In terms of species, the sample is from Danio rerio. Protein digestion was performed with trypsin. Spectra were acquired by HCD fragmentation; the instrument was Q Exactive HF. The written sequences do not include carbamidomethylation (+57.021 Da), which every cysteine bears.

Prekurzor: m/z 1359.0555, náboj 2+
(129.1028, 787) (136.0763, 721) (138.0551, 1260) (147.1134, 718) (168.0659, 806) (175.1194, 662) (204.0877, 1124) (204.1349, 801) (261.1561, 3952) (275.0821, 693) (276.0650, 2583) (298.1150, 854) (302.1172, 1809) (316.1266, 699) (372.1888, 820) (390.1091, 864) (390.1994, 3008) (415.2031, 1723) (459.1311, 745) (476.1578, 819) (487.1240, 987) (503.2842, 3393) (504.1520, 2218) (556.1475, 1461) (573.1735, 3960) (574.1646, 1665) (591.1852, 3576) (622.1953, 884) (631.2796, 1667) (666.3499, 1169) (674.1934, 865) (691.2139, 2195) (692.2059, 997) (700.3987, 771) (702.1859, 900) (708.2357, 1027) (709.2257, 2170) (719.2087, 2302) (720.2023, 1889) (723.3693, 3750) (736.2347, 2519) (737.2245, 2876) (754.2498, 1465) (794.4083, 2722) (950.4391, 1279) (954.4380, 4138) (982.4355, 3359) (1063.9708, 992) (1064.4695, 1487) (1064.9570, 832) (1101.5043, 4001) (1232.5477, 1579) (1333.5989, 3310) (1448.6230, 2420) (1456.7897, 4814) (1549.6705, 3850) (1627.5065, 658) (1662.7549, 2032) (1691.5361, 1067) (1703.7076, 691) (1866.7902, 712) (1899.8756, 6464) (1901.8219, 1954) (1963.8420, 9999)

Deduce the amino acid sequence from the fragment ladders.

The precursor's neutral mass is 2716.096 Da, given m/z 1359.0555 and charge 2+.

Starting from water plus a proton (19.018), the y series reads from the C-terminus:
y1 147.1134: +128.0956 = K
y2 204.1349: +57.0215 = G
y3 261.1561: +57.0212 = G
y4 390.1994: +129.0433 = E
y5 503.2842: +113.0848 = L/I
y6 666.3499: +163.0657 = Y
y7 723.3693: +57.0194 = G
y8 794.4083: +71.0390 = A
y9 954.4380: +160.0297 = C(+57.02)
y10 1101.5043: +147.0663 = F
y11 1232.5477: +131.0434 = M
y12 1333.5989: +101.0512 = T
y13 1448.6230: +115.0241 = D
y14 1549.6705: +101.0475 = T
y15 1662.7549: +113.0844 = L/I
Subtract the last y ion from the whole peptide (MH+): 1054.35 = a gap that this step does not resolve

b ions: N-terminus first, starting mass one proton (1.007):
b2 276.0650: +275.0577 = tentatively C(+57.02) + D, order unknown
b3 390.1091: +114.0441 = N
b4 504.1520: +114.0429 = N
b5 591.1852: +87.0332 = S
b6 754.2498: +163.0646 = Y

Joining the ladders at b 754.2498 and y 1662.7549: 301.11 = tentatively D + W, order unknown

These singly charged ions give only part of the sequence: <gap 275.0577>NNSY<gap 301.11>LTDTMFCAGYLEGGK. Each L may be isoleucine.

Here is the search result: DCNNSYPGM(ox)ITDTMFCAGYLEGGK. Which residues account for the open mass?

DC(cam) weighs 275.058, for the gap of 275.0577.
PGM(ox) weighs 301.110, for the gap of 301.11.
Its calculated mass is 2716.091 Da, and the precursor gives 2716.096.

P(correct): 0.99
Interpreted peaks: y1 (147.1134); y2 (204.1349); y3 (261.1561); y4 (390.1994); y5 (503.2842); y6 (666.3499); y7 (723.3693); y8 (794.4083); y9 (954.4380); y10 (1101.5043); y11 (1232.5477); y12 (1333.5989); y13 (1448.6230); y14 (1549.6705); y15 (1662.7549); y18(2+) (982.4355); y19(2+) (1063.9708); b2 (276.0650); b3 (390.1091); b4 (504.1520); b5 (591.1852); b6 (754.2498); y1-H2O (129.1028); y4-H2O (372.1888); y18-CH4SO (1899.8756); y18-CH4SO(2+) (950.4391); b4-NH3 (487.1240); b5-H2O (573.1735); b6-H2O (736.2347); b6-NH3 (737.2245); a4 (476.1578); int CN (275.0821); int NNS-H2O (298.1150); int PGM(ox) (302.1172); int NNS (316.1266); int PGM(ox)I (415.2031); int PGM(ox)ITD (631.2796); immonium Y (136.0763); y19(2+) M+1 (1064.4695)